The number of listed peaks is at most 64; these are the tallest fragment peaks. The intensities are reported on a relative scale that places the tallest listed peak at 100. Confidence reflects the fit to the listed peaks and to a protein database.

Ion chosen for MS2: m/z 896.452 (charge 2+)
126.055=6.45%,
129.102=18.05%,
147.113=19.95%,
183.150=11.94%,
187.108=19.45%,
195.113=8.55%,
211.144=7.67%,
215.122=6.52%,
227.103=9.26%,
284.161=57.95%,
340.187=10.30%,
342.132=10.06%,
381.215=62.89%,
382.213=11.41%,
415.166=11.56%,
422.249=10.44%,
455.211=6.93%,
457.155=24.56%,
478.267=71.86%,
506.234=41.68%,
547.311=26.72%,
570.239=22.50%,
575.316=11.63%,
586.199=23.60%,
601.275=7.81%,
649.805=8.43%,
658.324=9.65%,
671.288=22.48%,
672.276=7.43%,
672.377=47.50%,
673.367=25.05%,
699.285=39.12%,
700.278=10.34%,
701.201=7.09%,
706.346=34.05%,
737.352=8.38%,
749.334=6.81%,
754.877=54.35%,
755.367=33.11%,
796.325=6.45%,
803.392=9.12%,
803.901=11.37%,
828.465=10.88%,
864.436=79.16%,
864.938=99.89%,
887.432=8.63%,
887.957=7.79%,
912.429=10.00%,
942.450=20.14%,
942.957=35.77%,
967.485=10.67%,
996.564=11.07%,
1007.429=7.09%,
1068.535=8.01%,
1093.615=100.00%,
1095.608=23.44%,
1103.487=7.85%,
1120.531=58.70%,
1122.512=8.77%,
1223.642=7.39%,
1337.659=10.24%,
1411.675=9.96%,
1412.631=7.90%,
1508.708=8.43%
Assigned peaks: 187.108 y2, 284.161 y3, 381.215 y4, 478.267 y5, 575.316 y6, 672.377 y7, 828.465 y8, 996.564 y10, 1093.615 y11, 547.311 y11²⁺, 1337.659 y13, 211.144 b2, 340.187 b3, 455.211 b4, 570.239 b5, 699.285 b6, 796.325 b7, 1120.531 b10, 1411.675 b13, 706.346 b13²⁺, 754.877 b14²⁺, 803.392 b15²⁺, 1103.487 b10-NH3, 183.150 a2, 671.288 a6, 887.432 p-H2O²⁺, 195.113 internal-PP, 227.103 internal-PE, 342.132 internal-PED, 422.249 internal-PPAR, 457.155 internal-PEDD, 586.199 internal-PEDDE, 803.901 b15²⁺+i
Candidate peptides:
1. LPEDDEPPARPPPPPPA (prob. 99%)
Modified residues: none; Elemental formula: C81H122N20O26; Theoretical neutral mass: 1790.8839 Da; Share of listed intensity explained: 59%; Bonds covered: 13 of 16; Protein: Reticulon-4 (RTN4, Q9NQC3); Location: 133-149

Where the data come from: The sample material stems from Homo sapiens. Sample conditions: material: colorectal tissue, microdissected cells (FFPE); clinical group: adenoma. Fragmentation type: HCD.